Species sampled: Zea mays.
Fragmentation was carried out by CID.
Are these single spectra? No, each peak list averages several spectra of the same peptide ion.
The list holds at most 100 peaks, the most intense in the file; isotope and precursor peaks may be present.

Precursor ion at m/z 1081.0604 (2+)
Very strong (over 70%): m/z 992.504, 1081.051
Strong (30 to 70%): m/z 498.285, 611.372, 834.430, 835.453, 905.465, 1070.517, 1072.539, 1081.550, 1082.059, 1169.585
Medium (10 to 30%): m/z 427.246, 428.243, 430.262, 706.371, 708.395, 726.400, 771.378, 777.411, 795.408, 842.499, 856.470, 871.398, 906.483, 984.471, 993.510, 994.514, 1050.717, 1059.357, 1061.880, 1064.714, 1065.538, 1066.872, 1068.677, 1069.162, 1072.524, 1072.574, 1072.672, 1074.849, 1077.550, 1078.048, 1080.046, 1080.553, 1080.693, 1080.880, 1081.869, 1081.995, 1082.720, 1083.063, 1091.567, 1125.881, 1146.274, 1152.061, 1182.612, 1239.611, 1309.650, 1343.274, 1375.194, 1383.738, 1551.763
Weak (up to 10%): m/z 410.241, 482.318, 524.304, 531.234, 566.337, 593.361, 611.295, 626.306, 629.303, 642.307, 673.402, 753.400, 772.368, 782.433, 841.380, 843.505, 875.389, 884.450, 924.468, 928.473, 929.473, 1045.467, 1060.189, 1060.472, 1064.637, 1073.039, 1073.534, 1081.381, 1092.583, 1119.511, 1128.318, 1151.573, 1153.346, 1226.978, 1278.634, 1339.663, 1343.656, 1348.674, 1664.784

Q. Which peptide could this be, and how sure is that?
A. LAELALDSADAVSAGAFEALAR
Probability correct: 0.99

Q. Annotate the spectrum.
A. 427.246 b4, 428.243 b4 iso1, 430.262 y4, 498.285 b5, 593.361 b6-H2O, 611.372 b6, 706.371 y6, 708.395 b7-H2O, 726.400 b7, 777.411 y7, 795.408 b8-H2O, 834.430 y8, 856.470 a9, 884.450 b9, 905.465 y9, 906.483 y9 iso1, 924.468 y19^2, 992.504 y10, 993.510 y10 iso1, 994.514 y10 iso2, 1070.517 b11, 1072.539 parent-NH3^2, 1073.039 parent-NH3^2 iso1, 1073.534 parent-NH3^2 iso2, 1081.051 parent^2, 1081.550 parent^2 iso1, 1082.059 parent^2 iso2, 1091.567 y11, 1092.583 y11 iso1, 1151.573 b12-H2O, 1169.585 b12, 1309.650 b14-H2O, 1348.674 y14

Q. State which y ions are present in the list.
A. y4, y6, y7, y8, y9, y10, y11, y14 and y19.

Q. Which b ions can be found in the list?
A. b4, b5, b6, b7, b9, b11 and b12.

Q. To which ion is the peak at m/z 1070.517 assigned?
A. The ion b11 accounts for m/z 1070.517: the first 11 residues (LAELALDSADA), charge 1+.